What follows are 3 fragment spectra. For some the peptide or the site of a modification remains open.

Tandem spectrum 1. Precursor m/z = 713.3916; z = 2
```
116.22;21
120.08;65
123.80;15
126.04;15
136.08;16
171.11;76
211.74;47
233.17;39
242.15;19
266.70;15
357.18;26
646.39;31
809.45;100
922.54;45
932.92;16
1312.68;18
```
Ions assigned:
120.08 → imm(F)
136.08 → imm(Y)
171.11 → b_2
242.15 → b_3
357.18 → b_4
646.39 → y_6
809.45 → y_7
922.54 → y_8
1312.68 → y_12
Best hit: IGADFLYSVGTLR(me)
Estimated probability: 80%
Also possible: another sequence or form, probability 20%

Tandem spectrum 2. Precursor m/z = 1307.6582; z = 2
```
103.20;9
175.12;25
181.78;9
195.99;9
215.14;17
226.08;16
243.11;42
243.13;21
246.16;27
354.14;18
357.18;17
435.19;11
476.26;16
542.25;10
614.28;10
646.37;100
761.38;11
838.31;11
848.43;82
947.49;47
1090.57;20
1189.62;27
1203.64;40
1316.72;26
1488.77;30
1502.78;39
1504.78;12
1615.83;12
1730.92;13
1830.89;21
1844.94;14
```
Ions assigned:
175.12 → y_1
215.14 → a_2
243.11 → internal NQ
243.13 → b_2
246.16 → y_2
357.18 → b_3
476.26 → y_4
614.28 → b_5
646.37 → y_6
848.43 → y_8
947.49 → y_9
1203.64 → y_11
1316.72 → y_12
1502.78 → y_14
1844.94 → y_17
Best hit: IENQEGVDNIDAILE(me)VSDGLMVAR
Estimated probability: 90%
Modifications: methylation on E15 | Precursor mass error: +2.4 ppm | Explained intensity: 69% | Protein match: Pyruvate kinase (pyk, P80885) | Residues: 221-244 | Protein's organism: Bacillus subtilis

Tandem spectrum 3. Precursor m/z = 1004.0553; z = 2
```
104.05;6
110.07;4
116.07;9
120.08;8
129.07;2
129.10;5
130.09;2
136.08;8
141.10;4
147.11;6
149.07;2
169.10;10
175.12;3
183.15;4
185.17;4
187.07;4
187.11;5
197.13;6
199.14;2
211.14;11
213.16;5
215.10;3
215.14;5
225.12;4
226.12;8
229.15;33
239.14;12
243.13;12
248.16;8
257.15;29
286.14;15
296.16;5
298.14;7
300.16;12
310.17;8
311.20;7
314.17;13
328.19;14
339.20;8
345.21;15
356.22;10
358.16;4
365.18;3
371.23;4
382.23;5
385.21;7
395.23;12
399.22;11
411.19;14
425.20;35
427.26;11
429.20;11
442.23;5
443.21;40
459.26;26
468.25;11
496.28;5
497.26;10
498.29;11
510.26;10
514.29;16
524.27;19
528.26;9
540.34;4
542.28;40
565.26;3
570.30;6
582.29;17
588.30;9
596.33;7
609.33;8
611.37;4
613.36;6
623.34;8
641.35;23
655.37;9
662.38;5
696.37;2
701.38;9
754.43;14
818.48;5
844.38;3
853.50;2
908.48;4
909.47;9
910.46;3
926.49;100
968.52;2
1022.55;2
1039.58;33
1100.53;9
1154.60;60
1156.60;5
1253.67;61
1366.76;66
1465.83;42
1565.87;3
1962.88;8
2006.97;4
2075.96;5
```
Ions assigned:
129.10 → y_1-18
130.09 → y_1-17
147.11 → y_1
183.15 → internal IP-28
185.17 → internal VL-28
187.11 → internal VD-28
199.14 → internal VV
211.14 → internal IP
213.16 → internal VL
215.10 → internal VD
215.14 → a_2
225.12 → b_2-18
226.12 → internal PQ
243.13 → b_2
248.16 → y_2
296.16 → b_3-18
300.16 → internal AD(me)V
314.17 → b_3
328.19 → y_3-17
339.20 → internal IPQ
345.21 → y_3
399.22 → internal AD(me)VV
425.20 → b_4-18
427.26 → internal VLVD
442.23 → y_4-17
443.21 → b_4
459.26 → y_4
468.25 → internal PQLE
514.29 → a_5
524.27 → b_5-18
542.28 → b_5
582.29 → internal PQLEN
588.30 → y_5
623.34 → b_6-18
641.35 → b_6
701.38 → y_6
754.43 → b_7
853.50 → b_8
908.48 → y_8-18
909.47 → y_8-17
926.49 → y_8
1022.55 → y_9-17
1039.58 → y_9
1154.60 → y_10
1253.67 → y_11
1366.76 → y_12
1465.83 → y_13
Best hit: ELAD(me)VVLVDIPQLENPTK
Estimated probability: 50%
Also possible: E(me)LADVVLVDIPQLENPTK, probability 35%
The peaks do not settle the modification site.
Protein match: Malate dehydrogenase (mdh, P49814) | Residues: 28-45 | Protein's organism: Bacillus subtilis

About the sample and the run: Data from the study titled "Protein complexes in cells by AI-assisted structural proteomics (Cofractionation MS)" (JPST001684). Species of origin: Bacillus subtilis subsp. subtilis str. 168. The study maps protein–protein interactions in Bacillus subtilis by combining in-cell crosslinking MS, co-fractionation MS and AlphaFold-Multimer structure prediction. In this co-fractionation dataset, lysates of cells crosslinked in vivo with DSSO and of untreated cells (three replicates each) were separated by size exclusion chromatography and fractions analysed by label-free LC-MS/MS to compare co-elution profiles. The proteins had been digested by trypsin. The measurements were made on Q Exactive.